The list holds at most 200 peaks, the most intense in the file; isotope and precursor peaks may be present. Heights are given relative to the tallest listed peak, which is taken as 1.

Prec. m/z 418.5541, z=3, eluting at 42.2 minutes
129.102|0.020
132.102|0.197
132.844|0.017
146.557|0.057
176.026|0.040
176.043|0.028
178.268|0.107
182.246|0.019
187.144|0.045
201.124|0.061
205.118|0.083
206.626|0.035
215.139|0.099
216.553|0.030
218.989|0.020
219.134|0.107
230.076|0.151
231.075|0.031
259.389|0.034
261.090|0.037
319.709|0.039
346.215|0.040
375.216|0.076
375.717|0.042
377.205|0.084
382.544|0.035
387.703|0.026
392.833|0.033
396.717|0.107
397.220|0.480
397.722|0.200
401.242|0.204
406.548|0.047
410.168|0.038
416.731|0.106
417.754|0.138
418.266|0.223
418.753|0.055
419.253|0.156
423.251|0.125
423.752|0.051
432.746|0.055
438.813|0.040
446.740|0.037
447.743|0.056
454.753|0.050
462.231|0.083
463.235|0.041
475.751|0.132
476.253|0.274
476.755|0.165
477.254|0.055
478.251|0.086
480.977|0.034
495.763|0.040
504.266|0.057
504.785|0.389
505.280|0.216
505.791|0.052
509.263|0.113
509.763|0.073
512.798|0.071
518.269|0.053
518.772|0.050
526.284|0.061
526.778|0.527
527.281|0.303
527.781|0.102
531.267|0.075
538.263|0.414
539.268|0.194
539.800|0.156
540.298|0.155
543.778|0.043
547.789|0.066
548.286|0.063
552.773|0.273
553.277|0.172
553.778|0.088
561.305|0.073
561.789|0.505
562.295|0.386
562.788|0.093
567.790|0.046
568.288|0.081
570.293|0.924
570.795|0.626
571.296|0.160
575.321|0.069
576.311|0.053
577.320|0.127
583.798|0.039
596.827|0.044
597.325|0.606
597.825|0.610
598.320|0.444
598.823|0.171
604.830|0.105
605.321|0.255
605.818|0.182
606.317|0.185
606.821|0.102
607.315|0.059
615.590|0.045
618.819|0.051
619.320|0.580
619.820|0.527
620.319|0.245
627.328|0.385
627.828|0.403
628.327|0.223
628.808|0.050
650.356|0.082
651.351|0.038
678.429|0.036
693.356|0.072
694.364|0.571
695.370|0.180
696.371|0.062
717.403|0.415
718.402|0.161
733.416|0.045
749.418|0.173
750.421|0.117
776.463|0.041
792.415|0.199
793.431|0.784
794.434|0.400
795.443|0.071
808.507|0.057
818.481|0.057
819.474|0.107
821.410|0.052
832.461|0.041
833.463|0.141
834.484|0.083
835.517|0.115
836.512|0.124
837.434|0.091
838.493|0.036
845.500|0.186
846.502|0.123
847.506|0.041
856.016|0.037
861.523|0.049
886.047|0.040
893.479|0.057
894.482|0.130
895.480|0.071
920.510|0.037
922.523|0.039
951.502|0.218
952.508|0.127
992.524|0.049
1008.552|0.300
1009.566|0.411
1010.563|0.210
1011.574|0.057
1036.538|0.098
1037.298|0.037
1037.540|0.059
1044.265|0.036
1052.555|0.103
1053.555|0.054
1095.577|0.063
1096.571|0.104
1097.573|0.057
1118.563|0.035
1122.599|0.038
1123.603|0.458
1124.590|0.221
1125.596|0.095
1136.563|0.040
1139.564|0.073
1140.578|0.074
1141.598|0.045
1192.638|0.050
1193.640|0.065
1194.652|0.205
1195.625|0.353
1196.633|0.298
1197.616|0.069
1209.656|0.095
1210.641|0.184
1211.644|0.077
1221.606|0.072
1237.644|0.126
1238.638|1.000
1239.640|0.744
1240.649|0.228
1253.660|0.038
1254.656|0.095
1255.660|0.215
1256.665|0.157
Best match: DNYKRVTGTSL
Confidence: 0.99
Monoisotopic mass: 1252.6412 Da; Cleavages seen: 10 of 10; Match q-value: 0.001; Precursor neutral mass: 1252.640 Da; Order not shown by the fragments: none
Marked peaks: y(1) (132.102) | y(2) (219.134) | y(4) (377.205) | y(5) (478.251) | y(6) (577.320) | y(7) (733.416) | y(8) (861.523) | y(9)(2+) (512.798) | z(5) (462.231) | z(6) (561.305) | z(7) (717.403) | z(8) (845.500) | z(8)(2+) (423.251) | z(9) (1008.552) | z(9)(2+) (504.785) | z(10) (1122.599) | b(2) (230.076) | b(9)(2+) (518.269) | b(10)(2+) (561.789) | c(3) (410.168) | c(4) (538.263) | c(5) (694.364) | c(6) (793.431) | c(6)(2+) (397.220) | c(7) (894.482) | c(7)(2+) (447.743) | c(8) (951.502) | c(8)(2+) (476.253) | c(9) (1052.555) | c(9)(2+) (526.778) | c(10) (1139.564) | c(10)(2+) (570.293) | y(2)-18 (201.124) | z(8)+1 (846.502) | z(9)+1 (1009.566) | b(9)-18(2+) (509.263) | b(10)-18(2+) (552.773) | c(5)-1 (693.356) | precursor(2+) (627.328) | c(6)(2+)+i (397.722) | z(8)(2+)+i (423.752) | z(5)+i (463.235) | c(8)(2+)+i (476.755) | c(8)(2+)+2i (477.254) | b(9)-18(2+)+i (509.763) | b(9)(2+)+i (518.772) | c(9)(2+)+i (527.281) | c(9)(2+)+2i (527.781) | c(4)+i (539.268) | b(10)-18(2+)+i (553.277) | b(10)-18(2+)+2i (553.778) | b(10)(2+)+i (562.295) | c(10)(2+)+i (570.795) | c(10)(2+)+2i (571.296) | precursor(2+)+i (627.828) | precursor(2+)+2i (628.327) | c(5)+i (695.370) | c(5)+2i (696.371) | z(7)+i (718.402) | c(6)+i (794.434) | c(6)+2i (795.443) | z(8)+1+i (847.506) | c(7)+i (895.480) | c(8)+i (952.508) | z(9)+1+i (1010.563) | z(9)+1+2i (1011.574) | c(9)+i (1053.555)

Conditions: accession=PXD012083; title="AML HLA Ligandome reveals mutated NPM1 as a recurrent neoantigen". Organism(s): Homo sapiens. Sample conditions: clinical group: acute myeloid leukemia; extract: HLA-bound peptides (immunoprecipitation). Protease digestion: not performed. The peptide ions were fragmented by EThcD.